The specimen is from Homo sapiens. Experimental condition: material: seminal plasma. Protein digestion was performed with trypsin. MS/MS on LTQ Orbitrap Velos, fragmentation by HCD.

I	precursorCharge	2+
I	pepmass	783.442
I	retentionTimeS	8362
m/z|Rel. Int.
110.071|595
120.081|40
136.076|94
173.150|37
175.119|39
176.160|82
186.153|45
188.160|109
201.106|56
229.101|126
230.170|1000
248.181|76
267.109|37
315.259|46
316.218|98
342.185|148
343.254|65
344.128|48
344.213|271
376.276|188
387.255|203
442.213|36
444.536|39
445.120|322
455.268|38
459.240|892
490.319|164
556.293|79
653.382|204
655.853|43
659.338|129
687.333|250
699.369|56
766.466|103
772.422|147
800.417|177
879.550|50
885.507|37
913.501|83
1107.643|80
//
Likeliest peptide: (tmt)-NDPMLLYNK(tmt), probability 99%
PTMs: a TMT 6/10/11-plex tag on the N-terminus and a TMT 6/10/11-plex tag on K9 | Molecular formula: C65[13C]8H118N14[15N]2O19S | Theoretical neutral mass: 1564.8689 Da | Bond coverage: 8 of 8 | Protein's organism: Homo sapiens | Measured neutral mass: 1564.869 Da | Order not fixed by the main ion series: none
Annotated peaks: 376.276 = y1, 490.319 = y2, 653.382 = y3, 766.466 = y4, 879.550 = y5, 1107.643 = y7, 344.213 = b1, 459.240 = b2, 556.293 = b3, 687.333 = b4, 800.417 = b5, 913.501 = b6, 442.213 = b2-NH3, 316.218 = a1, 659.338 = a4, 772.422 = a5, 885.507 = a6, 201.106 = int PM-CO, 229.101 = int PM, 342.185 = int PML, 344.128 = int DPM, 455.268 = int PMLL, 136.076 = Y immonium, 230.170 = intact tag